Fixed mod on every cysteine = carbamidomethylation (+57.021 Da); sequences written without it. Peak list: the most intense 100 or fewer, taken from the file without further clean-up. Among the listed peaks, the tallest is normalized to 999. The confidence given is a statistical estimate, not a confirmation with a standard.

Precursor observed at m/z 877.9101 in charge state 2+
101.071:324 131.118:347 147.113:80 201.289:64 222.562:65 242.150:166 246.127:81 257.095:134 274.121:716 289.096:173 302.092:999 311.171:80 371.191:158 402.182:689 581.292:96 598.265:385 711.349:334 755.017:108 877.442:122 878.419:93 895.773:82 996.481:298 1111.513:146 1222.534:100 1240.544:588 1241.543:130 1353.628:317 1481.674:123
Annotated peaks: 147.11 is y1 | 598.27 is y4 | 711.35 is y5 | 996.48 is y8 | 1111.51 is y9 | 1240.54 is y10 | 1353.63 is y11 | 1481.67 is y12 | 274.12 is b2 | 402.18 is b3 | 1222.53 is y10-18 | 246.13 is a2 | 242.15 is internal-QI | 289.10 is internal-CQ | 371.19 is internal-QIE | 101.07 is Imm-Q | 1241.54 is y10 M+1
Putative IDs:
1. LCQIEDGDIICYQK - 99%
Formula: C74H119N19O26S2
Matched intensity: 69%
Backbone bonds with an ion: 8 of 13
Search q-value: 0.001
Neutral mass: 1753.806 Da

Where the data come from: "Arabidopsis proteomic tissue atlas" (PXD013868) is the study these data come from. Material from Arabidopsis thaliana was analysed. Sample conditions: strain: Columbia-0; genotype: wild type. The proteins had been digested by trypsin. Instrument and fragmentation method: Q Exactive HF, HCD.